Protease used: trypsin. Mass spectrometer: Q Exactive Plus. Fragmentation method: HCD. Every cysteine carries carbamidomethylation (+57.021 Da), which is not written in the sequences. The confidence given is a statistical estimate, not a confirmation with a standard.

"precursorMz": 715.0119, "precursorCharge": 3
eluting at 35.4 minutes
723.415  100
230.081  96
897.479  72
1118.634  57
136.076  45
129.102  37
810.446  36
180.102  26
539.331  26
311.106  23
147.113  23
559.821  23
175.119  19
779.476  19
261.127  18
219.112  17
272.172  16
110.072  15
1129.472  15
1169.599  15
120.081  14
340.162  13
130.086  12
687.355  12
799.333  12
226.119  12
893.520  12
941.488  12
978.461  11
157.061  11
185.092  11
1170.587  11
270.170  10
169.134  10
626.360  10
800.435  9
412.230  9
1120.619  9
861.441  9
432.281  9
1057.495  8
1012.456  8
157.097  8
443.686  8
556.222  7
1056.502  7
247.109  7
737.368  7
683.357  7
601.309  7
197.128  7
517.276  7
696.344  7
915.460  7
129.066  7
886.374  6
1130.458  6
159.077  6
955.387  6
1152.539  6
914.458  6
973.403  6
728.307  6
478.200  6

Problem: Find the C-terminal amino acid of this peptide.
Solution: That is arginine (R).

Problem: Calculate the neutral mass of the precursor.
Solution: 2142.014 Da, the result of (m/z minus 1.00728) times 3.

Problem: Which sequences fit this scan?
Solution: SAPHSM[Oxidation]TASSSSVSSPSPGLPR, very high, 99%

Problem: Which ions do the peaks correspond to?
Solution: {"imm H": 110.072, "b2": 159.077, "y1": 175.119, "y5(2+)": 270.170, "y2": 272.172, "b9(2+)": 443.686, "b10-H2O(2+)": 478.200, "y5": 539.331, "y6": 626.360, "y7": 723.415, "b7": 728.307, "b8": 799.333, "y8": 810.446, "b9": 886.374, "y9": 897.479, "b10-H2O": 955.387, "b10": 973.403}
Likely also present: YM[Oxidation]PQNPHIIATK (2+), giving y1 147.113, b2 311.106, y4 432.281, y7 779.476, y8 893.520, y10 1118.634